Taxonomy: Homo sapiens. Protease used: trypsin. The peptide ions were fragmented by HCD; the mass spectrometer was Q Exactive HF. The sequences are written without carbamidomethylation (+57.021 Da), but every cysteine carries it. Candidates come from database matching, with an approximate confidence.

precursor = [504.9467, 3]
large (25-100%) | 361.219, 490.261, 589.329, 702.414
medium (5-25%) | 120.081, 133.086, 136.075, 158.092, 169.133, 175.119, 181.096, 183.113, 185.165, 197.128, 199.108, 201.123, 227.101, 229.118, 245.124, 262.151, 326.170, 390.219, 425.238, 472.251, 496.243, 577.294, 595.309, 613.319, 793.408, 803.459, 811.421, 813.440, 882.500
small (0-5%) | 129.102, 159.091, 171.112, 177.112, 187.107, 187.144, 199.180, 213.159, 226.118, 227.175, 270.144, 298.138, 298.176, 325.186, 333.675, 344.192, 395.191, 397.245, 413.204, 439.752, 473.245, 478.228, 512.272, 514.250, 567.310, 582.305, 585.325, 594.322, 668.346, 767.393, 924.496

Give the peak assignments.
158.092 y1-NH3, 169.133 a2, 171.112 int. TP-CO, 175.119 y1, 181.096 int. TP-H2O, 185.165 int. LV-CO, 187.107 int. VS, 197.128 b2, 199.108 int. TP, 201.123 int. Q[Deamidated]V-CO, 213.159 int. LV, 227.101 int. PQ[Deamidated], 229.118 int. Q[Deamidated]V, 245.124 y2-NH3, 262.151 y2, 298.176 a3, 326.170 b3, 344.192 y3-NH3, 361.219 y3, 397.245 a4, 413.204 int. PQ[Deamidated]VS, 425.238 b4, 472.251 y4-H2O, 490.261 y4, 512.272 b5, 514.250 int. PQ[Deamidated]VST, 585.325 y11-H2O^2+, 589.329 y5, 595.309 b6-H2O, 613.319 b6, 702.414 y6, 793.408 b8-H2O, 803.459 y7, 811.421 b8, 882.500 y8-H2O, 924.496 b9

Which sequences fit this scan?
VPQ[Deamidated]VSTPTLVEVSR, 98%

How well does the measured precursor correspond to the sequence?
The calculated value is m/z 504.9471, and the resulting error is -0.8 ppm.

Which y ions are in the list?
y1, y2, y3, y4, y5, y6 and y7.

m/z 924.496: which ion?
For m/z 924.496, the assignment is b9: the first 9 residues (VPQVSTPTL), charge 1+.

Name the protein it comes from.
Albumin (ALB, P02768), residues 439 to 452; it is shared, with other genes numbering 1.